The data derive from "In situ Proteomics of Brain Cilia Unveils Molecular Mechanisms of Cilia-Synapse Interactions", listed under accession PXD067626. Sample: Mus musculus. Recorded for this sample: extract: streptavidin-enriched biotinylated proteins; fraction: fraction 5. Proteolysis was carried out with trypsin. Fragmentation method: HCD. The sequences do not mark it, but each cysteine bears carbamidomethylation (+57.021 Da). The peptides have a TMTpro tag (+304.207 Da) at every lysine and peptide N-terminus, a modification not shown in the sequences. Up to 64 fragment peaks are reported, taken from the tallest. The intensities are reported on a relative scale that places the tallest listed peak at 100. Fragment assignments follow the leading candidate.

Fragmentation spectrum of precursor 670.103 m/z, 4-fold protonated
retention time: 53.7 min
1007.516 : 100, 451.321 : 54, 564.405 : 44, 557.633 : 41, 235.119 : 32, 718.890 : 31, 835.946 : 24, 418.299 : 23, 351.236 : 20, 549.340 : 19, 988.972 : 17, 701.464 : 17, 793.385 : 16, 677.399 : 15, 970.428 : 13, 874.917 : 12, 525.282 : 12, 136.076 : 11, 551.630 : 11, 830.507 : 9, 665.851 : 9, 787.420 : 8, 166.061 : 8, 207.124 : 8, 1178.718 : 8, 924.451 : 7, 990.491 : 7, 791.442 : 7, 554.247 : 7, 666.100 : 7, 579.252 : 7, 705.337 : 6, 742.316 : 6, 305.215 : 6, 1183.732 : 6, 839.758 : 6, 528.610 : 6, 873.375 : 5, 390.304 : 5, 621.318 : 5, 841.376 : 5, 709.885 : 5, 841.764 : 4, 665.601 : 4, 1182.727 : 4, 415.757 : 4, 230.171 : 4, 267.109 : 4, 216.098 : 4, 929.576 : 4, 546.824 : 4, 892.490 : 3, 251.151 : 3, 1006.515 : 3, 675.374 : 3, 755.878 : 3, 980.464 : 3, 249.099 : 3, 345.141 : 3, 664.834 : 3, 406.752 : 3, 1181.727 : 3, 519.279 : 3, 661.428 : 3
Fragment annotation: y1 +K at 451.321 | y2 +L at 564.405 | y3 +H at 701.464 | y3^2+ at 351.236 | y4 +E at 830.507 | y4^2+ at 415.757 | y5 +V at 929.576 | y6^2+ +Y at 546.824 | y8^2+ +QE at 675.374 | y9^2+ +S at 718.890 | y10^2+ +H at 787.420 | y10^3+ at 525.282 | y11^2+ +P at 835.946 | y11^3+ at 557.633 | b1 +I at 418.299 | b2 +M at 549.340 | b3 +Q at 677.399 | b4 +N at 791.442 | b5 +T at 892.490 | b6 +D at 1007.516 | b8^2+ +PH at 621.318 | b9^2+ +S at 664.834 | b11^2+ +QE at 793.385 | b12^2+ +Y at 874.917 | b13^2+ +V at 924.451 | b14^2+ +E at 988.972 | b15^3+ +H at 705.337 | y4-18^2+ at 406.752 | y9-18^2+ at 709.885 | b6-17 at 990.491 | b14-17^2+ at 980.464 | a1 at 390.304 | parent-18^4+ at 665.601 | parent-17^4+ at 665.851 | PH-28 internal at 207.124 | NT internal at 216.098 | PH internal at 235.119 | EH-18 internal at 249.099 | HL internal at 251.151 | EH internal at 267.109 | SQE internal at 345.141 | PHSQE internal at 579.252 | PHSQEY internal at 742.316 | imm(Y) at 136.076 | tag ion at 305.215 | parent-17^4+ iso1 at 666.100
Best candidate: IMQNTDPHSQEYVEHLK (0.99)
Modifications: only the fixed ones; Calculated monoisotopic mass: 2676.3827 Da; Bonds covered: 15 of 16; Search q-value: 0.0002; Protein match: Eukaryotic translation initiation factor 3 subunit C (Eif3c, Q8R1B4); Protein positions: 456-472; Observed mass: 2676.383 Da; Stretches of unproven order: Q10-E11